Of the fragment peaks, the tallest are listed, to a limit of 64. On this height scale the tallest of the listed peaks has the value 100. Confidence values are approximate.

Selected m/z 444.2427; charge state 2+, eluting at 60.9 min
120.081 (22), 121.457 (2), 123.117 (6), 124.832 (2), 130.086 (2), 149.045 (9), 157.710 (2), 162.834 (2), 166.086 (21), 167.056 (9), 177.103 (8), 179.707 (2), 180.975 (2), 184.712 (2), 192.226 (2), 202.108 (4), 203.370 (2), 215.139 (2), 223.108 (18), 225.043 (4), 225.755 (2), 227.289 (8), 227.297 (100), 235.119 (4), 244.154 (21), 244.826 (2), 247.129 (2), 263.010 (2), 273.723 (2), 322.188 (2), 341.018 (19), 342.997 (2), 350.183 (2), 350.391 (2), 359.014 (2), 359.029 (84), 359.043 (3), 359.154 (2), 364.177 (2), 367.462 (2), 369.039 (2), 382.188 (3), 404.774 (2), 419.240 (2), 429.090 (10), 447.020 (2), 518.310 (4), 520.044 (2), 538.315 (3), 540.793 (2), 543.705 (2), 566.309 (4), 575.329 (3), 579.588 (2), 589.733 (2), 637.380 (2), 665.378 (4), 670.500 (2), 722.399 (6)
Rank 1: FPHLAVGF 98%
Mods: none | Elemental formula: C45H62N10O9 | Monoisotopic mass: 886.4701 Da | Intensity explained: 19% | Cleavages seen: 4 of 7 | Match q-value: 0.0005 | Stretches of unproven order: F1-H3, L4-A5
Assigned peaks: imm F at 120.081, y1 at 166.086, y2 at 223.108, b3-H2O at 364.177, b3 at 382.188, a5 at 538.315, b5 at 566.309, a6 at 637.380, b6 at 665.378, b7 at 722.399

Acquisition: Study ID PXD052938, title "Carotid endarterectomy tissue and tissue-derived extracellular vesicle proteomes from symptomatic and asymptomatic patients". The origin of the sample is Homo sapiens. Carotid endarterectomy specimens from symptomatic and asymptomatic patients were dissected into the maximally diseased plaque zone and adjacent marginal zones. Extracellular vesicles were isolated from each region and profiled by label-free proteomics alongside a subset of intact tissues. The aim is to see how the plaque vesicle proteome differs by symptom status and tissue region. Cleavage enzyme: trypsin. Instrument used: Orbitrap Exploris 480. Fragmentation used: HCD.